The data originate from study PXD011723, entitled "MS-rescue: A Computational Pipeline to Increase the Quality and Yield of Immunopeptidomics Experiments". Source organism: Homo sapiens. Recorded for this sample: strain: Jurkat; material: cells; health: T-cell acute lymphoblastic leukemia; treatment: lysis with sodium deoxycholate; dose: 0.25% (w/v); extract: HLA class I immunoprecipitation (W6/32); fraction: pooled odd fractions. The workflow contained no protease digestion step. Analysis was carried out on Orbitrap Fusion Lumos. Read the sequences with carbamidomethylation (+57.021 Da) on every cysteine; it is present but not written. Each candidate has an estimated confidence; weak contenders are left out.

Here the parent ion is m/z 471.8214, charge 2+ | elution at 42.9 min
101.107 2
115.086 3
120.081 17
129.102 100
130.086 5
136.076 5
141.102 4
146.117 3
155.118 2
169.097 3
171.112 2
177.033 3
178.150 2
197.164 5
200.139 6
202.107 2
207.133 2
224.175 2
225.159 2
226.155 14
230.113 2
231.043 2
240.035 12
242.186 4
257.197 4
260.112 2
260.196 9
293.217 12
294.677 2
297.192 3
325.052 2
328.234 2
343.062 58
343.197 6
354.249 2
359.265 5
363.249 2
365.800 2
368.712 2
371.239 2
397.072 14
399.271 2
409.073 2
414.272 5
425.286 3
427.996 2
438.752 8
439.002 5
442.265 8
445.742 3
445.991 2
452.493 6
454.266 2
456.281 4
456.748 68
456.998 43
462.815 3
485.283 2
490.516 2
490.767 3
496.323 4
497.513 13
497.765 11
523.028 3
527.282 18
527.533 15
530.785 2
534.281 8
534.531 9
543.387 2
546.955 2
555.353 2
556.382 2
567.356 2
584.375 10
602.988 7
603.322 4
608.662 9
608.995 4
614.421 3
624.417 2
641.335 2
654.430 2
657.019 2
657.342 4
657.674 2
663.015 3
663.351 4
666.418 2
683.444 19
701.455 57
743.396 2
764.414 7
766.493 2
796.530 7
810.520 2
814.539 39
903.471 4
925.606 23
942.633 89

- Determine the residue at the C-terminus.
  Lysine (K).

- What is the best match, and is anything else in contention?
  {"KLSAAIVLK": "confident"}

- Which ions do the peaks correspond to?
  a1 at 101.107, y1-18 at 129.102, y1-17 at 130.086, b2-18 at 224.175, b2-17 at 225.159, b2 at 242.186, y2 at 260.196, y3 at 359.265, b5-17 at 454.266, prec-18^2 at 462.815, y5 at 543.387, a6 at 556.382, b6 at 584.375, y6 at 614.421, b7-17 at 666.418, b7 at 683.444, y7 at 701.455, b8 at 796.530, y8 at 814.539, prec at 942.633